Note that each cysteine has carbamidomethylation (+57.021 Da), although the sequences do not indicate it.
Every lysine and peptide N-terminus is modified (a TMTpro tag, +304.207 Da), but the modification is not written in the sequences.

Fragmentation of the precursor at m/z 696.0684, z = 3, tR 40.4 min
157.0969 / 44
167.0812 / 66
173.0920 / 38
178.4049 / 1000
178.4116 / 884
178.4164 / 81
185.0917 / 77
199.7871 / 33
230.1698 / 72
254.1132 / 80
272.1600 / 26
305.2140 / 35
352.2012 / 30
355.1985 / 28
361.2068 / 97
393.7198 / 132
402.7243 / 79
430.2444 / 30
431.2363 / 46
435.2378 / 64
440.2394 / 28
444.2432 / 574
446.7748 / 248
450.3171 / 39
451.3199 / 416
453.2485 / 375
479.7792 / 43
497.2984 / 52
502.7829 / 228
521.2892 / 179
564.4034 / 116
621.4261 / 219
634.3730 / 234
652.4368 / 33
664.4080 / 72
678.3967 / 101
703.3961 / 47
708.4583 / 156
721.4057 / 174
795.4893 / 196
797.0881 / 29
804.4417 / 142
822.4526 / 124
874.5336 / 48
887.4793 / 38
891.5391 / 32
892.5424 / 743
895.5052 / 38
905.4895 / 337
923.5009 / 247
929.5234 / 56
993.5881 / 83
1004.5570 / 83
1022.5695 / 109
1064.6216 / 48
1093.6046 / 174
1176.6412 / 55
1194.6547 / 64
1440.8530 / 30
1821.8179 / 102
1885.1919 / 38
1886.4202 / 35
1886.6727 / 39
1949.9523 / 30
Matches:
1) TDLSTTVATPSSGLK (prob. 99%)
Elemental formula: C78[13C]14H158N18[15N]4O31
Theoretical neutral mass: 2085.1814 Da
Precursor error: +0.9 ppm
Share of listed intensity explained: 50%
Organism: Homo sapiens
Annotation: 157.0969 = PS-CO internal, 167.0812 = PS-H2O internal, 173.0920 = AT internal, 185.0917 = PS internal, 272.1600 = TVA internal, 305.2140 = tag ion, 446.7748 = y6²⁺, 451.3199 = y1, 497.2984 = y7²⁺, 521.2892 = b2, 564.4034 = y2, 621.4261 = y3, 634.3730 = b3, 703.3961 = b4-H2O, 708.4583 = y4, 721.4057 = b4, 795.4893 = y5, 804.4417 = b5-H2O, 822.4526 = b5, 874.5336 = y6-H2O, 892.5424 = y6, 895.5052 = a6, 905.4895 = b6-H2O, 923.5009 = b6, 993.5881 = y7, 1004.5570 = b7-H2O, 1022.5695 = b7, 1064.6216 = y8, 1093.6046 = b8, 1176.6412 = b9-H2O, 1194.6547 = b9

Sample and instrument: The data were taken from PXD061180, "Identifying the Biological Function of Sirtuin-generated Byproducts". The sample is from Homo sapiens. Conditions of this sample: strain: HCT116; material: cell lysate; extract: soluble fraction after 48-58 °C heat gradient; multiplexed treatments: water control, O-acetyl-ADP-ribose, ADP-ribose, nicotinamide, NAD, AMP (1 mM each). Proteolysis: trypsin. Spectra were acquired by HCD fragmentation; the instrument was Orbitrap Fusion Lumos.